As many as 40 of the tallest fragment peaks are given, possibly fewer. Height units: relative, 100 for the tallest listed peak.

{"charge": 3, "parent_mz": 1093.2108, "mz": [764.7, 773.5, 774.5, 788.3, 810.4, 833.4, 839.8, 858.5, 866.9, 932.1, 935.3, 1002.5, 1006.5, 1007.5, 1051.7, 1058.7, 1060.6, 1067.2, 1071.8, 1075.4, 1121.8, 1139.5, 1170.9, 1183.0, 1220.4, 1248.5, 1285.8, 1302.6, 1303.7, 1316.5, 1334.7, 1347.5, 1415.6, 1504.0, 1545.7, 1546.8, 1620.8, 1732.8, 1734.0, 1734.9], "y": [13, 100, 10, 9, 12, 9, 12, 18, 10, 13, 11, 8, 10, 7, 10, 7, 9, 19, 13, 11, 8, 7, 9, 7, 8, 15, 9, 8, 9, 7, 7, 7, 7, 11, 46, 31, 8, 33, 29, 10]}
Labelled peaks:
- y7, 788.3
- y8, 935.3
- y9, 1006.5
- y11, 1248.5
- y14, 1545.7
- y16++, 858.5
- y17++, 932.1
- b10, 1002.5
- b13, 1302.6
- b14, 1415.6
- b16++, 810.4
- b17, 1732.8
- b17++, 866.9
- b25++, 1303.7
- y9 isotope, 1007.5
- y14 isotope, 1546.8
- b17 isotope, 1734.0
Putative peptide: AITGELGC(cam)LSVSNIFGIPTVQNAFDEEGNPK [90%]
Modified residues: carbamidomethylation on C8; Chemical formula: C143H225N37O49S; Calculated mass: 3276.5973 Da; Error: +4.1 ppm; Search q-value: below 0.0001; Order taken from the database: A1-S10, V11-N13, P18-V20, Q21-N22, E26-K31

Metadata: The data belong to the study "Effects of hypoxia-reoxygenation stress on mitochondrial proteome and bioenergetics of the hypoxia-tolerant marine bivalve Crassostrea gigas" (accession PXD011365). The biological source of the sample is Magallana gigas. Enzyme used for proteolysis: trypsin. Fragment m/z values are accurate only to about 0.5.